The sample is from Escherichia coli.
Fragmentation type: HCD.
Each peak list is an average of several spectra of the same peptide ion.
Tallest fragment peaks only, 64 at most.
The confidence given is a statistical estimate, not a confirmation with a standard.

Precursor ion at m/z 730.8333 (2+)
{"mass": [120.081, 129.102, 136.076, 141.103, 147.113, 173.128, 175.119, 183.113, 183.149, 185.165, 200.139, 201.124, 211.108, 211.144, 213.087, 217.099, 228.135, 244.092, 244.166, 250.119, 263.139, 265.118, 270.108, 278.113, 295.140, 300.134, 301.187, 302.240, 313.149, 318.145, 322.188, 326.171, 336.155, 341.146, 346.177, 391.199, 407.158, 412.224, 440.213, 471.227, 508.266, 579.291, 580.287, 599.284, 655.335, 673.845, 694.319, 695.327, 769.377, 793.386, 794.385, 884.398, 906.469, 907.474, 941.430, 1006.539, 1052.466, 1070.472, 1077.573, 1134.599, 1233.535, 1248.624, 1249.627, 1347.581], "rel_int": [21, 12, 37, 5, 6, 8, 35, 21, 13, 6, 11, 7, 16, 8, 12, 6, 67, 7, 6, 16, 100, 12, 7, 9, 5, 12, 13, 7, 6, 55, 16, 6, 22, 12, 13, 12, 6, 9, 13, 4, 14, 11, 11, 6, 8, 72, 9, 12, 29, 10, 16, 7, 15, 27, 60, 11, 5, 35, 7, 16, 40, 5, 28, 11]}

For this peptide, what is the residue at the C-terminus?
Arginine, i.e. R.

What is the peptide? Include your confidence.
1) INYEGDNFWFR: 0.99

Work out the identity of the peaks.
120.081 [imm. F], 136.076 [imm. Y], 175.119 [y1], 200.139 [a2], 211.108 [b2-NH3], 228.135 [b2], 322.188 [y2], 391.199 [b3], 407.158 [int(NYE)], 508.266 [y3], 655.335 [y4], 769.377 [y5], 884.398 [y6], 941.430 [y7], 1052.466 [y8-H2O], 1070.472 [y8], 1233.535 [y9], 1347.581 [y10]

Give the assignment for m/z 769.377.
The peak at m/z 769.377 is the ion y5, which here means the last 5 residues (NFWFR), charge 1+.

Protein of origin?
MltA-interacting protein (mipA, P0A908), residues 52 to 62.

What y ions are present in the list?
y1, y2, y3, y4, y5, y6, y7, y8, y9 and y10.